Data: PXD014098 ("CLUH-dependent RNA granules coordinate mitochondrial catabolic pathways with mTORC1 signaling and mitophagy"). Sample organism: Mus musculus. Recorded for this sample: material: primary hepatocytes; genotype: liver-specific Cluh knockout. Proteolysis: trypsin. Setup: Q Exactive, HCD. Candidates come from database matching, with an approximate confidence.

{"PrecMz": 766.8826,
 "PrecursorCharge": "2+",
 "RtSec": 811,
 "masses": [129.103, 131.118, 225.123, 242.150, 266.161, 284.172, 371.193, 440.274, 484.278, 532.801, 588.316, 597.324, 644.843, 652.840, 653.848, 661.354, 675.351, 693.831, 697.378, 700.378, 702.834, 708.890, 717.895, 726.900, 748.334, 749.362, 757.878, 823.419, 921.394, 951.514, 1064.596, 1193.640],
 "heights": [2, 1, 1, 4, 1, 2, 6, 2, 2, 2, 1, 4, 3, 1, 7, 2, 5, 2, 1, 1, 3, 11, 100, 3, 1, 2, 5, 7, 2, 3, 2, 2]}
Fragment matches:
mz,ion
129.103,y1-H2O
225.123,b2-NH3
242.150,b2
266.161,y2-H2O
284.172,y2
371.193,b3
440.274,y3
484.278,b4
532.801,y9-H3PO4(2+)
597.324,y10-H3PO4(2+)
644.843,b11-H3PO4(2+)
661.354,y11-H3PO4(2+)
693.831,b11(2+)
697.378,y5
717.895,p-H3PO4(2+)
757.878,p-H2O(2+)
823.419,y7-H3PO4
921.394,y7
951.514,y8-H3PO4
1064.596,y9-H3PO4
1193.640,y10-H3PO4
Top candidate: IQELKGS[+79.9663]QERHK 90%
Chemical formula: C61H106N21O23P; Calculated monoisotopic mass: 1531.7508 Da; Precursor mass error: -0.1 ppm; Protein: Pyrethroid hydrolase Ces2e (Ces2e, Q8BK48); Residues: 546-557